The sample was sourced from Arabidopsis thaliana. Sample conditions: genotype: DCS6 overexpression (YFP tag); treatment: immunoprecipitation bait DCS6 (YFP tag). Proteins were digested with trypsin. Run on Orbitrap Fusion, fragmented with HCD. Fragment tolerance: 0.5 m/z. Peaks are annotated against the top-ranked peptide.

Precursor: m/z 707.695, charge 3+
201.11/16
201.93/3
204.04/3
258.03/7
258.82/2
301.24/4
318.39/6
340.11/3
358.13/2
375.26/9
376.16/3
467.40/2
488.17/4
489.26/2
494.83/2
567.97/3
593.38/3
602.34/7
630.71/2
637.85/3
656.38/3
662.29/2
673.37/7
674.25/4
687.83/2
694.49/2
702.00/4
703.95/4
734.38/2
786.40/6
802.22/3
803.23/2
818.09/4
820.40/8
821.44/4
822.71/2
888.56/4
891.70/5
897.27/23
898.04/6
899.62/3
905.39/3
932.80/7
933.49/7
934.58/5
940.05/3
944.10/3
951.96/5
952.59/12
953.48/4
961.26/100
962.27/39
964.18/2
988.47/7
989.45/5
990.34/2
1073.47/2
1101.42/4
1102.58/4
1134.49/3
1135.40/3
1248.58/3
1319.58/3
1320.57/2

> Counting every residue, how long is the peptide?
It has 21 residues.

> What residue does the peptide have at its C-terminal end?
Lysine [K].

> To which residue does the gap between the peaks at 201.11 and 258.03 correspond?
The difference is 56.92, which corresponds to glycine (G), residue mass 57.02.

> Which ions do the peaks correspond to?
{"201.11": "b2", "204.04": "y2", "258.03": "b3", "375.26": "y4", "376.16": "y4 13C", "488.17": "y5", "494.83": "y10++", "602.34": "y6", "656.38": "y7-NH3", "673.37": "y7", "674.25": "y7 13C", "703.95": "y13++", "820.40": "y8", "821.44": "y8 13C", "897.27": "y17++", "961.26": "y19++", "988.47": "y10", "989.45": "y10 13C"}

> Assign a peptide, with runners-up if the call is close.
TVGAGTLDRDFPAFANLGNGK, firm